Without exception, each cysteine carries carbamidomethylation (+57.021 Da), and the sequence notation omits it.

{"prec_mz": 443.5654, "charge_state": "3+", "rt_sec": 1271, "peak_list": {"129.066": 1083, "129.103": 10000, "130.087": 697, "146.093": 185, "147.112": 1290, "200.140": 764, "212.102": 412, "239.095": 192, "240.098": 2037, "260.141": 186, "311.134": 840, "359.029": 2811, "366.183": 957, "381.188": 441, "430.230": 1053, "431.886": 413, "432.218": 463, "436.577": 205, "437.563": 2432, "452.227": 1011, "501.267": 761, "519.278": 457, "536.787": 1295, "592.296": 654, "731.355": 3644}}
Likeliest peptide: QQAAAKPDDKEK (very strong)
Precursor error: +0.9 ppm
Backbone bonds with an ion: 6 of 11
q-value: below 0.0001
Source protein: ATP-dependent RNA helicase RhlE (rhlE, Q88D48)
Location: 432-443
Taxon: Pseudomonas putida
Observed mass: 1327.674 Da
Order not fixed by the main ion series: P7-D8, D9-E11
Peaks accounted for:
* 129.103 = y1-H2O
* 130.087 = y1-NH3
* 147.112 = y1
* 200.140 = int AK
* 240.098 = b2-NH3
* 260.141 = y4^2
* 311.134 = b3-NH3
* 366.183 = y6^2
* 381.188 = b4-H2O
* 430.230 = y7^2
* 437.563 = precursor-H2O^3
* 452.227 = b5-H2O
* 501.267 = y9^2
* 519.278 = y4
* 536.787 = y10^2
* 731.355 = y6

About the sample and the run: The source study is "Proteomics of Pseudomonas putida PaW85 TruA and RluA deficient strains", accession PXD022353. The sample derives from Pseudomonas putida KT2440. Recorded for this sample: strain: PaW85 (KT2440 isogenic); material: whole cells; genotype: rluA deletion; medium: M9 glucose + casamino acids; time: mid-log phase. Peptides were produced with trypsin as the protease. The mass spectrometer used for acquisition was LTQ Orbitrap XL.